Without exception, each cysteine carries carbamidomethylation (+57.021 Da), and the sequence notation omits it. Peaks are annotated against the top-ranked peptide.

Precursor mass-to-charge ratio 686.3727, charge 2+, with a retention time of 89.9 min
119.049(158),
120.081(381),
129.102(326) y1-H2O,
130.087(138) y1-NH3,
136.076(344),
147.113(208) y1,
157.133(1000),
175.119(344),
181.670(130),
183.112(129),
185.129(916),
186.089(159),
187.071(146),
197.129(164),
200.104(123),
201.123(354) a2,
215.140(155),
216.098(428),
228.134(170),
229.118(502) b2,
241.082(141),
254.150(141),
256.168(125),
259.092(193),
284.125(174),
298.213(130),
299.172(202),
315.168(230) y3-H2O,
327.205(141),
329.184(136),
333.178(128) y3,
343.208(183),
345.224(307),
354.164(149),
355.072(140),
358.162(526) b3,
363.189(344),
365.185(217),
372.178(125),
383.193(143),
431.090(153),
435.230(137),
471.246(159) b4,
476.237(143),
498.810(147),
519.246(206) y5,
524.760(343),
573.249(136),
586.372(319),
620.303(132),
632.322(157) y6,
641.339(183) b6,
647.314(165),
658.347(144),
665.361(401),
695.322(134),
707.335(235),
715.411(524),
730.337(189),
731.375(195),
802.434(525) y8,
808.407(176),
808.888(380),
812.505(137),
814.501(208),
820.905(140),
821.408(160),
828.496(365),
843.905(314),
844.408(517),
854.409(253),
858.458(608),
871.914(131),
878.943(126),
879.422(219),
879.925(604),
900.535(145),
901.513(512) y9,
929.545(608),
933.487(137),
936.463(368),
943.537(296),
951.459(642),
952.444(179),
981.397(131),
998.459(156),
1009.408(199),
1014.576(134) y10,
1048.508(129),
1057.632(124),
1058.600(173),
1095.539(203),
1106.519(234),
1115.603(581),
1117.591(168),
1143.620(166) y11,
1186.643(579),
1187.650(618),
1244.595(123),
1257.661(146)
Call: VEELVAVIADGEK
Confidence in the match: 0.99
Calculated monoisotopic mass: 1370.7293 Da
Precursor error: +1.1 ppm
Explained intensity: 17%
Bonds covered: 9 of 12
Source protein: p-hydroxybenzoic acid--AMP ligase FadD22 (fadD22, P9WQ61)
Taxon: Mycobacterium tuberculosis
Neutral mass: 1370.731 Da
Order taken from the database: V1-E2, A9-D10, G11-E12
Further peaks fit a co-eluting peptide: IAAGETLEQLGLR, 2+, precursor 685.88. Ions: 175.12 y1, 185.13 b2, 256.17 b3, 345.22 y3, 586.37 y5, 715.41 y6, 828.50 y7, 929.55 y8, 1115.60 y10, 1186.64 y11

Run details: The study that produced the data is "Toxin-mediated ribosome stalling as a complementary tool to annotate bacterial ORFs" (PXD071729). Sample from Mycobacterium tuberculosis H37Rv. Proteolytic enzyme: trypsin. Acquired on Orbitrap Eclipse.